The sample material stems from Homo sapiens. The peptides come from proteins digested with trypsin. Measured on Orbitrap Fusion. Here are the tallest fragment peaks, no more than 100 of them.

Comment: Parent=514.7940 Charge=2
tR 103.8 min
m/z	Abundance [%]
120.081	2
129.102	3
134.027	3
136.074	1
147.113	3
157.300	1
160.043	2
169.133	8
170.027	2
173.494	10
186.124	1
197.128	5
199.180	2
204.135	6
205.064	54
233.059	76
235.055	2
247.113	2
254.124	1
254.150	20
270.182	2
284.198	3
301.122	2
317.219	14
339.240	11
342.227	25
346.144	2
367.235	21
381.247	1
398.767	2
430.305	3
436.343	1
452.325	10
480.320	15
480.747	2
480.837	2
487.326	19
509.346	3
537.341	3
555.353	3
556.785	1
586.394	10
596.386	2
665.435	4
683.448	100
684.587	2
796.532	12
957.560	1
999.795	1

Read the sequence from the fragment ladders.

Precursor (2+) at m/z 514.7940: neutral mass 1027.573 Da.

The y series is read from the C-terminus and starts from water plus a proton (19.018):
y1 147.113: +128.095 = K
y2 204.135: +57.022 = G
y3 317.219: +113.084 = L/I
y4 430.305: +113.086 = L/I
y5 487.326: +57.021 = G
y6 586.394: +99.068 = V
y7 683.448: +97.054 = P
y8 796.532: +113.084 = L/I
Remaining mass between the last y ion and MH+: 232.05 = a gap (could be A + C(+58.01), in either order)

Stepping through the b ions from the N-terminus, beginning from a proton (1.007):
b2 233.059: +232.052 = a gap (could be A + C(+58.01), in either order)
b3 346.144: +113.085 = L/I

Sequence with mass gaps: <gap 232.052>LPVGLLGK. Leu and Ile weigh the same, so both are written L.

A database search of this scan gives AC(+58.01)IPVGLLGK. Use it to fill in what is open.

Gap 232.052 -> AC(+58.01) (232.052)
Whole peptide: calculated 1027.574 Da, measured 1027.573.

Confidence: 0.99
Fragment ions: 129.10: y1-H2O; 147.11: y1; 169.13: int PV-CO; 186.12: y2-H2O; 197.13: int PV; 204.14: y2; 205.06: a2; 233.06: b2; 254.15: int PVG; 270.18: int VGL; 284.20: int GLL; 317.22: y3; 342.23: y7^2; 346.14: b3; 367.24: int IPVG; 398.77: y8^2; 430.31: y4; 480.32: int PVGLL; 487.33: y5; 537.34: int PVGLLG; 586.39: y6; 683.45: y7; 796.53: y8